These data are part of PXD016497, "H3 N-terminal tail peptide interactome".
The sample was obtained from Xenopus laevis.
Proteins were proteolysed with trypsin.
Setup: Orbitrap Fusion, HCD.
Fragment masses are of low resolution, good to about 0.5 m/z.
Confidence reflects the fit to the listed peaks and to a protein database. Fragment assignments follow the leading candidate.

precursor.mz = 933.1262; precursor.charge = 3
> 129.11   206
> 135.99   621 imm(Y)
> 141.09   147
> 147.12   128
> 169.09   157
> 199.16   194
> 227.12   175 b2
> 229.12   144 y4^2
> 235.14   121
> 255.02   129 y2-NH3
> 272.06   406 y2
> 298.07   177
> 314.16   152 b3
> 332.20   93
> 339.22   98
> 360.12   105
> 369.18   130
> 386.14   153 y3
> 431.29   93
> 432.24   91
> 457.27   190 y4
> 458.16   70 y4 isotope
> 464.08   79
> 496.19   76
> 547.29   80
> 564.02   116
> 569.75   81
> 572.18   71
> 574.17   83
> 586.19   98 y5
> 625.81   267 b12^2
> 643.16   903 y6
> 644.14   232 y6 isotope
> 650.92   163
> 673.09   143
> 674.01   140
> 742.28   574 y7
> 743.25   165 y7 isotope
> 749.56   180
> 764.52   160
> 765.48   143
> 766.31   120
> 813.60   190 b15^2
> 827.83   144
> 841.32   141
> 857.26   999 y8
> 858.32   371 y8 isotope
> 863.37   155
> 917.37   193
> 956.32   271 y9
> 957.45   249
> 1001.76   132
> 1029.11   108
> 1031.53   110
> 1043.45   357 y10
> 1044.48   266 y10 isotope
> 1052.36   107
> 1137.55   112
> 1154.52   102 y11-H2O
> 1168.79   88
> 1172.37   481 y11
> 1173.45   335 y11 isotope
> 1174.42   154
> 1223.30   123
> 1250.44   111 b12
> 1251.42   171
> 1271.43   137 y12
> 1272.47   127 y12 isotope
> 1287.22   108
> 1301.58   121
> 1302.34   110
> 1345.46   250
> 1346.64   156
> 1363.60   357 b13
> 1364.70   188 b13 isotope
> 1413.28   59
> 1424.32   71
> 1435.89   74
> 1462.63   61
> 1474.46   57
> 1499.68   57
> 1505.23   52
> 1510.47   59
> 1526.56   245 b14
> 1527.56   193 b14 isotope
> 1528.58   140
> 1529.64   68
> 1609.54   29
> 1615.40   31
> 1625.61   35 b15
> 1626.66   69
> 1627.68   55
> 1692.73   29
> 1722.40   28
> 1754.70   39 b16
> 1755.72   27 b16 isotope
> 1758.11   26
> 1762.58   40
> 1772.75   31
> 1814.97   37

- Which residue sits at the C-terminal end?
  Arginine (R)

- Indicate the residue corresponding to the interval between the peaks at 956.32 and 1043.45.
  The interval measures 87.13 and matches serine (S), residue mass 87.03.

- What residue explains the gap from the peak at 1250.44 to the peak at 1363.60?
  The separation is 113.16, consistent with leucine or isoleucine (L/I) at residue mass 113.08.

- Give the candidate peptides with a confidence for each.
  1. ILSVSQHPDADSLYVESVDVGEANPR (0.99)

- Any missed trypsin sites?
  No, none.

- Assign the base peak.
  m/z 857.26 is y8: the last 8 residues (DVGEANPR), charge 1+.